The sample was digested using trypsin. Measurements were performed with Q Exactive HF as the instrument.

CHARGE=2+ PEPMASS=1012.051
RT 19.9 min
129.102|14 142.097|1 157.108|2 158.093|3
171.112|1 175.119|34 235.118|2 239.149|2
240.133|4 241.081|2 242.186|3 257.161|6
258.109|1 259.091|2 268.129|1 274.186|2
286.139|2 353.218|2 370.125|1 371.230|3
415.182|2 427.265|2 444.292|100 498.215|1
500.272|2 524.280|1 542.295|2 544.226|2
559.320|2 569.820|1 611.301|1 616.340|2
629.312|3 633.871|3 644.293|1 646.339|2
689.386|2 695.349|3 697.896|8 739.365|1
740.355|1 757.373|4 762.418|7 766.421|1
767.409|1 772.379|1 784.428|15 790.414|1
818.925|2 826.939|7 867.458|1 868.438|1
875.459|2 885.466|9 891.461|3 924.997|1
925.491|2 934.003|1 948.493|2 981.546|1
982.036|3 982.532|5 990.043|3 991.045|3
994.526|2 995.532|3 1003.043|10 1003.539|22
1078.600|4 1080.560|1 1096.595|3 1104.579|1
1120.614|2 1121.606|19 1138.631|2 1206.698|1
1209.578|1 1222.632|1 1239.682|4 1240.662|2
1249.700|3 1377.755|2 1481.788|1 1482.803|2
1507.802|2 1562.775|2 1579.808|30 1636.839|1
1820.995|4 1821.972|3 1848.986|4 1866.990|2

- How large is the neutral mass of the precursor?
  2022.087 Da, obtained as 2 × (m/z − 1.00728).

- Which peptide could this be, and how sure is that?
  #1 IKEEEQKPTRPAGDGIVR: 0.99

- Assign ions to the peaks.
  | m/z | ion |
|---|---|
| 157.108 | y1-H2O |
| 158.093 | y1-NH3 |
| 171.112 | internal-GI |
| 175.119 | y1 |
| 241.081 | internal-EE-H2O |
| 242.186 | b2 |
| 257.161 | y2-NH3 |
| 258.109 | internal-EQ |
| 259.091 | internal-EE |
| 274.186 | y2 |
| 286.139 | internal-DGI |
| 353.218 | b3-H2O |
| 371.230 | b3 |
| 427.265 | y4-NH3 |
| 444.292 | y4 |
| 500.272 | b4 |
| 559.320 | y5 |
| 569.820 | y11^2+ |
| 611.301 | b5-H2O |
| 616.340 | y6 |
| 629.312 | b5 |
| 633.871 | y12^2+ |
| 689.386 | y13-NH3^2+ |
| 697.896 | y13^2+ |
| 739.365 | b6-H2O |
| 757.373 | b6 |
| 762.418 | y14^2+ |
| 766.421 | y8-H2O |
| 767.409 | y8-NH3 |
| 784.428 | y8 |
| 790.414 | b14^2+ |
| 818.925 | b15^2+ |
| 826.939 | y15^2+ |
| 867.458 | b7-H2O |
| 868.438 | b7-NH3 |
| 875.459 | b16^2+ |
| 885.466 | b7 |
| 891.461 | y16^2+ |
| 924.997 | b17^2+ |
| 925.491 | b17^2+ isotope |
| 1003.043 | prec-H2O^2+ |
| 1003.539 | prec-NH3^2+ |
| 1120.614 | y11-H2O |
| 1121.606 | y11-NH3 |
| 1138.631 | y11 |
| 1222.632 | b10-NH3 |
| 1239.682 | b10 |
| 1249.700 | y12-NH3 |
| 1377.755 | y13-NH3 |
| 1562.775 | b14-NH3 |
| 1579.808 | b14 |
| 1636.839 | b15 |
| 1820.995 | a17 |
| 1848.986 | b17 |

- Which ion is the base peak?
  The annotation at m/z 444.292 is y4, which stands for the last 4 residues (GIVR), charge 1+.